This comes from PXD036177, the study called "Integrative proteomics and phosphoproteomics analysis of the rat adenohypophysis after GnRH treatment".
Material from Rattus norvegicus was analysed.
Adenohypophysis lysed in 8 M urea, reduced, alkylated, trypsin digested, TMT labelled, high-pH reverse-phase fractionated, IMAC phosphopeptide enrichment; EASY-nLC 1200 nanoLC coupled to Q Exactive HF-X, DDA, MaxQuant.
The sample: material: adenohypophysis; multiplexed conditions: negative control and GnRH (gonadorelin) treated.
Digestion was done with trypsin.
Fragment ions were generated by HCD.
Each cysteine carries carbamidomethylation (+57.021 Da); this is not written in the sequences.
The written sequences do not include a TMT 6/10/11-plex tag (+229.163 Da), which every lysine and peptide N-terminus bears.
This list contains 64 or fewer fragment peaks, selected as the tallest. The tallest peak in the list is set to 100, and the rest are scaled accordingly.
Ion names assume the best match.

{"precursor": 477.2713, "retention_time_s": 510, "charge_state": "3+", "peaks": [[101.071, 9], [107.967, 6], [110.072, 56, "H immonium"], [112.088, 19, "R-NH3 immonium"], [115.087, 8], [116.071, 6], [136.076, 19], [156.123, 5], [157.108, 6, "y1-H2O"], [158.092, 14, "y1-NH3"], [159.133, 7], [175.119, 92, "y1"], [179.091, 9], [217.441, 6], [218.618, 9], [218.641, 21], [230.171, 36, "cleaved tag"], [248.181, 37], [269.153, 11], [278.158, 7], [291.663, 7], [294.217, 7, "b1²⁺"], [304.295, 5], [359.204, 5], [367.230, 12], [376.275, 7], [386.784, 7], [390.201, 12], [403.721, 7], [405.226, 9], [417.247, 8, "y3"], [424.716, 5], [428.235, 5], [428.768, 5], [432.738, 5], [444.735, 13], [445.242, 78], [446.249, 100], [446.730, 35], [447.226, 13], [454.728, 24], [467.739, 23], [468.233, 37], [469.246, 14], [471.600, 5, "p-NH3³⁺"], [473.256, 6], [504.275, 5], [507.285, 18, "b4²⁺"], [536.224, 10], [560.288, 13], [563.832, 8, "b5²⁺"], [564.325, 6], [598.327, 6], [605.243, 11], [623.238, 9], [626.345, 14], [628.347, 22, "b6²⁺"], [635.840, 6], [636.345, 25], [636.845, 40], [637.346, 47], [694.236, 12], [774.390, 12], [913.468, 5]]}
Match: KCHEIER [probable]
Molecular formula: C55[13C]8H106N16[15N]2O17S
Theoretical neutral mass: 1428.7913 Da
Bonds covered: 4 of 6
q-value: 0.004
Source protein: N(alpha)-acetyltransferase 15, NatA auxiliary subunit (Naa15, D3ZD89)
Location: 507-513
Organism: Rattus norvegicus
Observed mass: 1428.792 Da
Residues whose order the peaks leave open: C2-E4